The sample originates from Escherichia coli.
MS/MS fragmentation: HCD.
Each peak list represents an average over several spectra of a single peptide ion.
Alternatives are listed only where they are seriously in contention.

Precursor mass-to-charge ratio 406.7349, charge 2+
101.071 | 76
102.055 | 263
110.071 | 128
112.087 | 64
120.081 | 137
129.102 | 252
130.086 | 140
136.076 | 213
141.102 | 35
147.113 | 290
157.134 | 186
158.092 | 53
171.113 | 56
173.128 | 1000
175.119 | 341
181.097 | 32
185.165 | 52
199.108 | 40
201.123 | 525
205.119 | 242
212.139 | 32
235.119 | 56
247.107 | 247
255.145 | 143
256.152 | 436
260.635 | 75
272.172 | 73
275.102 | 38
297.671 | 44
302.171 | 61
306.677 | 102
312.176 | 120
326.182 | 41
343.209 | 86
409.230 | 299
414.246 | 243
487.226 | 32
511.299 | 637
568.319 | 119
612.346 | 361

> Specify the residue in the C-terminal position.
Arginine [R].

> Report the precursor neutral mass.
(m/z − 1.00728) × 2 = 811.455 Da.

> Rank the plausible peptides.
TVTPAAPR (prob. 0.99)

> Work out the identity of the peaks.
imm. R-NH3 (112.09), y1-NH3 (158.09), internal-TP-CO (171.11), a2 (173.13), y1 (175.12), internal-TP-H2O (181.10), internal-TP (199.11), b2 (201.12), y2-NH3 (255.15), y5++ (256.15), y2 (272.17), y6-H2O++ (297.67), b3 (302.17), y6++ (306.68), y3-NH3 (326.18), y3 (343.21), y4 (414.25), y5 (511.30), y6 (612.35)

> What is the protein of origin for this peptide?
Methyl-accepting chemotaxis protein I (tsr, P02942), residues 530 to 537.